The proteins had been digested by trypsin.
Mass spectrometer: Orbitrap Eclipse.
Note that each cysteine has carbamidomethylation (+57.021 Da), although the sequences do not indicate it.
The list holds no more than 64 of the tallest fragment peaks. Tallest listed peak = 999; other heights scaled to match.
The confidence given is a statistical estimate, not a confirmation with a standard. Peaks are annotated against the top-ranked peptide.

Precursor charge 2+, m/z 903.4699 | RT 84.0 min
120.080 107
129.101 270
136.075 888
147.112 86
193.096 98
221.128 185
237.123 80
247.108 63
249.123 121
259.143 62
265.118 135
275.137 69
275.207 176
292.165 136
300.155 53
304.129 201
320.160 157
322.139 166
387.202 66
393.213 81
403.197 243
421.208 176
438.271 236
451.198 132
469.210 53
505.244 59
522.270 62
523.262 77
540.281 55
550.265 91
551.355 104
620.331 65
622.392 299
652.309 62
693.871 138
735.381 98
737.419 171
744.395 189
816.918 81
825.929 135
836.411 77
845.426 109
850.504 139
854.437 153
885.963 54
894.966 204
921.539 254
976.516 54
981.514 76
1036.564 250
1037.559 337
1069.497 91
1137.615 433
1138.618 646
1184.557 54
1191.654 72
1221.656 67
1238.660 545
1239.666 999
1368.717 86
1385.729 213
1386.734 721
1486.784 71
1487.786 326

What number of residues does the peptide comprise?
Its length is 16 residues.

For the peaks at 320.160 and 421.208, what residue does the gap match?
Difference 101.048, in line with threonine (T) (residue mass 101.048).

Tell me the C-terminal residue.
K, lysine.

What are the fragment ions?
147.112 -> y1+, 275.207 -> y2+, 438.271 -> y3+, 551.355 -> y4+, 622.392 -> y5+, 737.419 -> y6+, 850.504 -> y7+, 921.539 -> y8+, 1036.564 -> y9+, 1137.615 -> y10+, 1238.660 -> y11+, 1385.729 -> y12+, 1486.784 -> y13+, 320.160 -> b3+, 421.208 -> b4+, 1184.557 -> b11+, 735.381 -> y13-NH3++, 816.918 -> y14-NH3++, 845.426 -> y15-NH3++, 403.197 -> b4-H2O+, 550.265 -> b5-H2O+, 129.101 -> a2+, 292.165 -> a3+, 393.213 -> a4+, 221.128 -> int TF-CO, 237.123 -> int YT-CO, 247.108 -> int YT-H2O, 249.123 -> int TF, 265.118 -> int YT, 300.155 -> int DAL, 304.129 -> int GYT-H2O, 322.139 -> int GYT, 469.210 -> int GYTF, 120.080 -> imm F, 136.075 -> imm Y

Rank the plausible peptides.
VGYTFTTDALDALYKK - firm, 99%